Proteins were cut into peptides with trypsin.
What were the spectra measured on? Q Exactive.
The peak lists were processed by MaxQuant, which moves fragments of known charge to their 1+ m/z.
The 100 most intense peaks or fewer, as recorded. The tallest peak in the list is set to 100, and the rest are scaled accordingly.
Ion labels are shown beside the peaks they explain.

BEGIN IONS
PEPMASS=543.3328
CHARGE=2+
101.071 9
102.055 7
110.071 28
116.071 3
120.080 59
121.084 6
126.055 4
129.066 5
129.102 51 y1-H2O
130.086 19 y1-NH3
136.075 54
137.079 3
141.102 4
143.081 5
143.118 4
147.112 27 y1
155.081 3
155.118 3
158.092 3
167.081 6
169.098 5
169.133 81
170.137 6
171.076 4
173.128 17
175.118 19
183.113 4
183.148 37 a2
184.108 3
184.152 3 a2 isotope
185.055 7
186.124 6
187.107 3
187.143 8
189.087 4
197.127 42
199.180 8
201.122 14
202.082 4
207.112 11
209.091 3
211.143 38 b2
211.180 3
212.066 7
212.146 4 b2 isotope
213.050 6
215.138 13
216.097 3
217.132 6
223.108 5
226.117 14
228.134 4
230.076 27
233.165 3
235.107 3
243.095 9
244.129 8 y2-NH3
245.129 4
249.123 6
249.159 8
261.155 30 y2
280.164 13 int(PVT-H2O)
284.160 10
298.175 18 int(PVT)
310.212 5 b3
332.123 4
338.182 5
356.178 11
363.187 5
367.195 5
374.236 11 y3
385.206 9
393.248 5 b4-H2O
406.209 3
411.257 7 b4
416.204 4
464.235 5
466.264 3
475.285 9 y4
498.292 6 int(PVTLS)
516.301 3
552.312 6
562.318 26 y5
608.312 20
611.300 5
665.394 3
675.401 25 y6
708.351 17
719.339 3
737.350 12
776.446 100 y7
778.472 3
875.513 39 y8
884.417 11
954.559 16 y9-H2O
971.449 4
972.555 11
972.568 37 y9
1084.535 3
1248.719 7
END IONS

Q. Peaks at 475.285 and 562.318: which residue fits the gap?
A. The observed gap, 87.033, agrees with the residue mass of serine (S), 87.032.

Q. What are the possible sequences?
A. LPVTLSTLNK (near certain)